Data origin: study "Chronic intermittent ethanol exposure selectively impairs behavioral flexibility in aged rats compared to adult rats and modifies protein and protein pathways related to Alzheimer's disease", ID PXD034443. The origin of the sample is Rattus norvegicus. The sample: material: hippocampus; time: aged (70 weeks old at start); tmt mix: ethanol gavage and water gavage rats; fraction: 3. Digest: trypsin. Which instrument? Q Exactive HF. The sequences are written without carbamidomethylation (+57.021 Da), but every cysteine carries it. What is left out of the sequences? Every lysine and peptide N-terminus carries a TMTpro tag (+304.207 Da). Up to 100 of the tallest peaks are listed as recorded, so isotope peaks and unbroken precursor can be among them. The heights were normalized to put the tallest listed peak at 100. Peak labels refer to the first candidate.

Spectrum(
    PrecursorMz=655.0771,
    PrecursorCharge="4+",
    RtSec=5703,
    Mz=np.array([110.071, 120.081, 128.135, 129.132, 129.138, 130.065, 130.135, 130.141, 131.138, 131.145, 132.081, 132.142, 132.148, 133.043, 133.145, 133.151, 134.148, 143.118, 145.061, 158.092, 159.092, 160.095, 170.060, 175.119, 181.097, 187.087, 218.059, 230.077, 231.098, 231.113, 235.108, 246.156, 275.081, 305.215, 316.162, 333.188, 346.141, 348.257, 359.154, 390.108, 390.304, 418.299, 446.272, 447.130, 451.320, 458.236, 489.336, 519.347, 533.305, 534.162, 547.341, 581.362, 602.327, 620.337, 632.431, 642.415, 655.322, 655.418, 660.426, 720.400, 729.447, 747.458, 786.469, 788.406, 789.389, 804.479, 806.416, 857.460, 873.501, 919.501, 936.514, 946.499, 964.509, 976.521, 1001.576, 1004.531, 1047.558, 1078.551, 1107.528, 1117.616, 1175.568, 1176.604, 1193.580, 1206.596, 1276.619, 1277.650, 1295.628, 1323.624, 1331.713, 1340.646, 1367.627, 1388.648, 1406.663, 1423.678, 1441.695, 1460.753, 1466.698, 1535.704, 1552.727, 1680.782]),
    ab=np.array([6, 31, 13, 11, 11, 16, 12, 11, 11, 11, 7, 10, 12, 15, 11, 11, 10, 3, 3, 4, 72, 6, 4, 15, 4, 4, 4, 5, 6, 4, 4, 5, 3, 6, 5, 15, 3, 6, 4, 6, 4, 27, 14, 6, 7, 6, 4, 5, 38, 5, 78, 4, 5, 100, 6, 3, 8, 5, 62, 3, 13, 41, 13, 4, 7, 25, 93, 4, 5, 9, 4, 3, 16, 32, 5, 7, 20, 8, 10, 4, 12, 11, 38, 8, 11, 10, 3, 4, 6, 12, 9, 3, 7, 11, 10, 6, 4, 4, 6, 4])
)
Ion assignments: 175.119: y1 | 246.156: y2 | 333.188: y3 | 446.272: y4 | 533.305: y5 | 620.337: y6 | 806.416: y7 | 919.501: y8 | 976.521: y9 | 1047.558: y10 | 1176.604: y11 | 1277.650: y12 | 418.299: b1 | 547.341: b2 | 660.426: b3 | 747.458: b4 | 804.479: b5 | 964.509: b6 | 1078.551: b7 | 1193.580: b8 | 1340.646: b9 | 1441.695: b10 | 158.092: y1-NH3 | 316.162: y3-NH3 | 602.327: y6-H2O | 788.406: y7-H2O | 789.389: y7-NH3 | 642.415: b3-H2O | 729.447: b4-H2O | 786.469: b5-H2O | 946.499: b6-H2O | 1175.568: b8-H2O | 1323.624: b9-NH3 | 1423.678: b10-H2O | 1552.727: b11-H2O | 1680.782: b13-H2O | 390.304: a1 | 519.347: a2 | 632.431: a3 | 936.514: a6 | 145.061: internal-SG | 218.059: internal-GC | 230.077: internal-ND | 231.098: internal-TE | 275.081: internal-CN | 359.154: internal-TEAG | 390.108: internal-CND | 447.130: internal-GCND | 120.081: immonium F | 133.043: immonium C(cam) | 159.092: immonium W | 305.215: whole tag | 128.135: reporter | 129.132: reporter | 129.138: reporter | 130.135: reporter | 130.141: reporter | 131.138: reporter | 131.145: reporter | 132.142: reporter | 132.148: reporter | 133.145: reporter | 133.151: reporter | 134.148: reporter | 160.095: immonium W iso1
Interpretation: LELSGCNDFTEAGLWSSLSAR (99%)
Elemental formula: C107[13C]7H178N28[15N]2O38S | Matched intensity: 85% | Bond coverage: 20 of 20 | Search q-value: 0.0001 | Protein: F-box/LRR-repeat protein 16 (Fbxl16, Q5MJ12) | Species: Rattus norvegicus | Precursor neutral mass: 2616.279 Da | Residues the ladder does not order: none